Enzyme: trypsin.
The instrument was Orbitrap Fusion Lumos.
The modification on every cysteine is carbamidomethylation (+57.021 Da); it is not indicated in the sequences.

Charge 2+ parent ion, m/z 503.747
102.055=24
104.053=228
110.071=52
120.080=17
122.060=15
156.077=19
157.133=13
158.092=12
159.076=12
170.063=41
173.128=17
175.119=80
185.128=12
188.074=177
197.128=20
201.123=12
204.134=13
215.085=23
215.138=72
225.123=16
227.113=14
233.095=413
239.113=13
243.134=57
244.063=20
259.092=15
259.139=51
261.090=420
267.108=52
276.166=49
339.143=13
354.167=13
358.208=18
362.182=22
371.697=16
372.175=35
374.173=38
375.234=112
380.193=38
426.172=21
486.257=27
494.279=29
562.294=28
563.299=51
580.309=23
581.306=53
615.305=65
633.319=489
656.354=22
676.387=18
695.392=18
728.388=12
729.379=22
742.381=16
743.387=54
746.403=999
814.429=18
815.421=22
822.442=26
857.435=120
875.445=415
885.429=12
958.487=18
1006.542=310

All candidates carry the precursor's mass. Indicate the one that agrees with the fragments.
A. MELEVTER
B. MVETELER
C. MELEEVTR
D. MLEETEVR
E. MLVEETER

The answer is C, MELEEVTR. In terms of matched b and y ions, the counts are 6 for A, 2 for B, 8 for C, 4 for D and 2 for E.

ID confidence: confident, 99%
Fragment assignments:
746.403: y_6
633.319: y_5
261.090: b_2
875.445: y_7
233.095: a_2
104.053: imm(M)
857.435: y_7-H2O
375.234: y_3
175.119: y_1
215.138: internal EL-CO
615.305: y_5-H2O
243.134: internal EL
259.139: y_2-NH3
276.166: y_2
374.173: b_3
372.175: internal ELE
102.055: imm(E)
729.379: y_6-NH3
358.208: y_3-NH3
173.128: internal VT-CO
225.123: internal EL-H2O
259.092: internal EE
354.167: internal ELE-H2O
201.123: internal VT
158.092: y_1-NH3
728.388: y_6-H2O